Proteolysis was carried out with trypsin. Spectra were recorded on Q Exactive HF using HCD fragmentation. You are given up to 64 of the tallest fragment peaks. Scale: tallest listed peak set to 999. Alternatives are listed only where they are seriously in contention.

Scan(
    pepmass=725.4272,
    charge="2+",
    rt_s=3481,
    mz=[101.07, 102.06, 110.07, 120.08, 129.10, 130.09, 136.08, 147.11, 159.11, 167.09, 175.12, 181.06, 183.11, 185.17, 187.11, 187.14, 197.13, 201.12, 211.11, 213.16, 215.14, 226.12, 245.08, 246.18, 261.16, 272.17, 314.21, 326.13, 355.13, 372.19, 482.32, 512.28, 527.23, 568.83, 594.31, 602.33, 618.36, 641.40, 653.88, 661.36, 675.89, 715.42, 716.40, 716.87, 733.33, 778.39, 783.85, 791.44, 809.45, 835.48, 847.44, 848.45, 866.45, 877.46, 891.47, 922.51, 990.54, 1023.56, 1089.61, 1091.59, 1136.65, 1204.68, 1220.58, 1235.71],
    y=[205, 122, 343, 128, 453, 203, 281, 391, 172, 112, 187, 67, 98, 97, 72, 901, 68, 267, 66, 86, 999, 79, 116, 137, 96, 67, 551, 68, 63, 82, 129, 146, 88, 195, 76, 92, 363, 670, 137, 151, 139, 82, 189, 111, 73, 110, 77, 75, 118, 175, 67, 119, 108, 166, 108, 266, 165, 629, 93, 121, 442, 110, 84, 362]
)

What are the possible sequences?
TIVITSH[+57.0215]PGQIVK (0.90)

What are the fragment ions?
ion	m/z
y1	147.11
y2	246.18
y6	641.40
y7	835.48
y8	922.51
y9	1023.56
y9++	512.28
y10	1136.65
y10++	568.83
y11	1235.71
y11++	618.36
b2	215.14
b3	314.21
b7	809.45
b10	1091.59
b11	1204.68
y1-H2O	129.10
y1-NH3	130.09
b2-H2O	197.13
b7-H2O	791.44
a2	187.14
IV-CO internal	185.17
IV internal	213.16
imm(Q)	101.07
imm(H)	110.07

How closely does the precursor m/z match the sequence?
Calculated m/z: 725.4248; error: +3.3 ppm.

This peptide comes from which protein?
DnaJ homolog subfamily A member 1 (DNAJA1, P31689), residues 284 to 296.